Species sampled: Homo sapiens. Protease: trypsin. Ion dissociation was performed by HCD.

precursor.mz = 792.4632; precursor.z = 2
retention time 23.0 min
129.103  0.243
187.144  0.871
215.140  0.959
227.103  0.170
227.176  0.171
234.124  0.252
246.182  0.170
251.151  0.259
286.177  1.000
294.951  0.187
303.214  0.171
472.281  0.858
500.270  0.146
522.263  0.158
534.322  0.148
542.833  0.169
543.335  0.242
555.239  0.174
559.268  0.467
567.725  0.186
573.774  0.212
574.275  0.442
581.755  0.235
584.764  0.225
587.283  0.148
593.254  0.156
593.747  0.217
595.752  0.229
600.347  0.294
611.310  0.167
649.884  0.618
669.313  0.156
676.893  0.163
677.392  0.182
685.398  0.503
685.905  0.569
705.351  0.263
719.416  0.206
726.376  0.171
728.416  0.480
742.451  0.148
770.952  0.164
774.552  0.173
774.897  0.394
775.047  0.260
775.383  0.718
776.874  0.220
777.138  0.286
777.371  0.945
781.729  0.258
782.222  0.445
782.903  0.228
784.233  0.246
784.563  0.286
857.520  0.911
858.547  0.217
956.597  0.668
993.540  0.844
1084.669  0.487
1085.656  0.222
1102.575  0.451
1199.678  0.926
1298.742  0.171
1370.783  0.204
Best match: TLAVDQVNGGKVVRK, probability 0.99
Modified residues: none; Calculated mass: 1582.9155 Da; Mass error: -2.3 ppm; Intensity explained: 46%; Protein match: Coiled-coil domain-containing protein 92 (CCDC92, Q53HC0); Protein positions: 309-323; Taxon: Homo sapiens
Labelled peaks: y1-H2O = 129.103, a2 = 187.144, b2 = 215.140, b3 = 286.177, y2 = 303.214, a5 = 472.281, b5 = 500.270, y10-NH3(2+) = 534.322, y10(2+) = 542.833, y11(2+) = 600.347, b6-NH3 = 611.310, y12(2+) = 649.884, y13-NH3(2+) = 676.893, y13-NH3(2+) 13C = 677.392, y13(2+) = 685.398, y13(2+) 13C = 685.905, b14(2+) = 719.416, y8 = 857.520, y9 = 956.597, y10 = 1084.669, y11 = 1199.678, y12 = 1298.742